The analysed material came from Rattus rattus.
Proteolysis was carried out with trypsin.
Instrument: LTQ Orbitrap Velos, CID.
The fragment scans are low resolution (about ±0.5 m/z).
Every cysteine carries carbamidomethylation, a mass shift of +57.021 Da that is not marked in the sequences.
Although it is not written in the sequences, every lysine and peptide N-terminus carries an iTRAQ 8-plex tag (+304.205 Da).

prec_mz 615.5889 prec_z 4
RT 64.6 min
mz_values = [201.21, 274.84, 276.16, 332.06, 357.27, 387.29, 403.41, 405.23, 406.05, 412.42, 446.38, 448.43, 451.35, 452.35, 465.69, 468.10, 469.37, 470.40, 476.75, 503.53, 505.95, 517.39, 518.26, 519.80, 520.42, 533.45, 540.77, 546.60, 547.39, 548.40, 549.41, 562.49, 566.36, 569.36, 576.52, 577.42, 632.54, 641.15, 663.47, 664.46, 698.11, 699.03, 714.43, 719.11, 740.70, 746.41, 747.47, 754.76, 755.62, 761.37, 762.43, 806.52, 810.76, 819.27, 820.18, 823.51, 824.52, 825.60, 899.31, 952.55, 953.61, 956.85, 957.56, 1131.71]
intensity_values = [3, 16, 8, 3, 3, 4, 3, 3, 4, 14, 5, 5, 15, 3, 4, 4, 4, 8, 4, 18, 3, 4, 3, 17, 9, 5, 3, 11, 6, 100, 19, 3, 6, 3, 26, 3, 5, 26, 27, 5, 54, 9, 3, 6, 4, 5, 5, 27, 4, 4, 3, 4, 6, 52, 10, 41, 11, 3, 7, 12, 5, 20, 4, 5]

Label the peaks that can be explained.
y1 +K: 451.35
y2 +P: 548.40
y2²⁺: 274.84
y3 +D: 663.47
y4 +C: 823.51
y4²⁺: 412.42
y5 +E: 952.55
y5²⁺: 476.75
b6²⁺: 470.40
b7²⁺ +V: 519.80
b8²⁺ +I: 576.52
b9²⁺ +E: 641.15
b10²⁺ +N: 698.11
b11²⁺ +L: 754.76
b12²⁺ +E: 819.27
b14²⁺ +CD: 956.85
y1+i: 452.35
y2+i: 549.41
y3+i: 664.46
y4+i: 824.52
y5+i: 953.61

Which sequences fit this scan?
AHLLAEVIENLECDPK
Confidence: secure, 99%

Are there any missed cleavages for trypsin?
No site was missed.

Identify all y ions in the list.
y1, y2, y3, y4 and y5.

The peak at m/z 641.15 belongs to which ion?
That's b9²⁺ at m/z 641.15, in other words the first 9 residues (AHLLAEVIE), charge 2+.

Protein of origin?
m7GpppX diphosphatase (Dcps, Q8K4F7, Rattus norvegicus), residues 294 to 309.